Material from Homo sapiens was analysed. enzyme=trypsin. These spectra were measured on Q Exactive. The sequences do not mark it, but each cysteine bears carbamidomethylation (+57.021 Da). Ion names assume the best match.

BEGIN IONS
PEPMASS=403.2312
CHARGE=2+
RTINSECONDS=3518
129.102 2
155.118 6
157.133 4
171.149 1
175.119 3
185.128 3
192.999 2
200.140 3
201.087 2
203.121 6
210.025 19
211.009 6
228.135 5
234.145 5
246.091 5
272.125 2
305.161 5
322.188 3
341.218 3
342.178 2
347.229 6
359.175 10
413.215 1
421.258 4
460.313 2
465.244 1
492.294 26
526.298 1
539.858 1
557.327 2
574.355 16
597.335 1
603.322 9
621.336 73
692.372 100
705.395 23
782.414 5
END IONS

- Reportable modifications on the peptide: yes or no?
  No, nothing to report.

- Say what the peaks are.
  692.372	y6
621.336	y5
492.294	y4
603.322	y5-H2O
305.161	y2-NH3
157.133	a2
421.258	y3
322.188	y2
185.128	b2
175.119	y1
272.125	AEA internal
201.087	AE internal

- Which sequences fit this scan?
  1. IAEAVFR - 99%

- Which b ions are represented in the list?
  b2.

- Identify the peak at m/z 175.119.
  m/z 175.119 corresponds to y1, i.e. the last residue (R), charge 1+.